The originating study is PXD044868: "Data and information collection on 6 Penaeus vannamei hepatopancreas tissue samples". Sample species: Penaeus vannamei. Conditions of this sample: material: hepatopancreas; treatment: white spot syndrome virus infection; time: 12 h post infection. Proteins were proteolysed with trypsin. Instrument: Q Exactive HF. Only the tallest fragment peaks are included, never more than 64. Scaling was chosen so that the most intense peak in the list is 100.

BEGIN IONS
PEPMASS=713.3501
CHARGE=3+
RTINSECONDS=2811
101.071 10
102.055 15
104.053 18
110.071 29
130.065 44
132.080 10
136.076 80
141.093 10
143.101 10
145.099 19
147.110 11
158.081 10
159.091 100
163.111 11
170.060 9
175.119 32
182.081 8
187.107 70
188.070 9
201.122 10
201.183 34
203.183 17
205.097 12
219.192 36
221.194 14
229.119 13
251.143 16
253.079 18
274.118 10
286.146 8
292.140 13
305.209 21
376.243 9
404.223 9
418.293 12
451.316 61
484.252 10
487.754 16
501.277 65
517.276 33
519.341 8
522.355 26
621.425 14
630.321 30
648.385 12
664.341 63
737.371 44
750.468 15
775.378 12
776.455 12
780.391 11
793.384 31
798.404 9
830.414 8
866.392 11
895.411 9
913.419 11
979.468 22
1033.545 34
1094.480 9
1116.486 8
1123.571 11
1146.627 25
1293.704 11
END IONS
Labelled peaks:
mz,ion
102.055,E immonium
110.071,H immonium
136.076,Y immonium
159.091,W immonium
187.107,y2
487.754,b5++
630.321,b8++
737.371,b10++
830.414,b11++
Likeliest peptide: (itraq8)-RHNFDGLDVDWEYPA, 55%
Precursor neutral mass: 2137.028 Da